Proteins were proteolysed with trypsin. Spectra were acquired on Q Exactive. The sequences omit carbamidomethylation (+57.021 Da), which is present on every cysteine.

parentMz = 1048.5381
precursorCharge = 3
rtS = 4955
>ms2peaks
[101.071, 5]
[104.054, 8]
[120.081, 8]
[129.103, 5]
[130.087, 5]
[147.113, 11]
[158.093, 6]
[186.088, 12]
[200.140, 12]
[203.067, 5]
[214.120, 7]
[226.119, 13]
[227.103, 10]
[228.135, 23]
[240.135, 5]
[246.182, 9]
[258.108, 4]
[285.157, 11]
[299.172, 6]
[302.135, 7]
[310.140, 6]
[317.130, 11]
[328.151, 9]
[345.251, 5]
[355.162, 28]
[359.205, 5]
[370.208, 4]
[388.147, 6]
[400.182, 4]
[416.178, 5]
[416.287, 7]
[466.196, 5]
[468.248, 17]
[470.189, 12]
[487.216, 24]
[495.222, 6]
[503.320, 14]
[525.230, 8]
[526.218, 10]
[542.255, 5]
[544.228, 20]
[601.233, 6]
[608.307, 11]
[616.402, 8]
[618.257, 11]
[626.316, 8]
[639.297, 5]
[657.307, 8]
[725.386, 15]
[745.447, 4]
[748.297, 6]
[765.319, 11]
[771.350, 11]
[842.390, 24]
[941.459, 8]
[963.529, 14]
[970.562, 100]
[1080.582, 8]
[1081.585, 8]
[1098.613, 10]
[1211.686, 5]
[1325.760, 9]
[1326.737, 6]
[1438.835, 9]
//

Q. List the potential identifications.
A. SDVNAMFPETTDLNAVLNLQPQELSAVVK (99%)

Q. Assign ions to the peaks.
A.
Imm-Q	101.071
Imm-M	104.054
Imm-F	120.081
y1-H2O	129.103
y1-NH3	130.087
y1	147.113
internal NA-CO	158.093
internal NA	186.088
internal LN-CO	200.140
b2	203.067
internal VN	214.120
internal QP	226.119
internal PE	227.103
internal LN	228.135
y2	246.182
internal QE	258.108
internal VNA	285.157
internal LNA	299.172
b3	302.135
internal PET-H2O	310.140
internal NAM	317.130
internal PET	328.151
y3	345.251
internal PQE	355.162
internal DVNA	400.182
b4	416.178
y4	416.287
internal PQEL	468.248
b5-NH3	470.189
b5	487.216
y5	503.320
internal PETTD	544.228
b6-NH3	601.233
y6	616.402
b6	618.257
internal PQELSA	626.316
internal PETTDL	657.307
y7	745.447
b7-NH3	748.297
b7	765.319
y9	970.562
y10-NH3	1081.585
y10	1098.613
y11	1211.686
y12	1325.760
y13	1438.835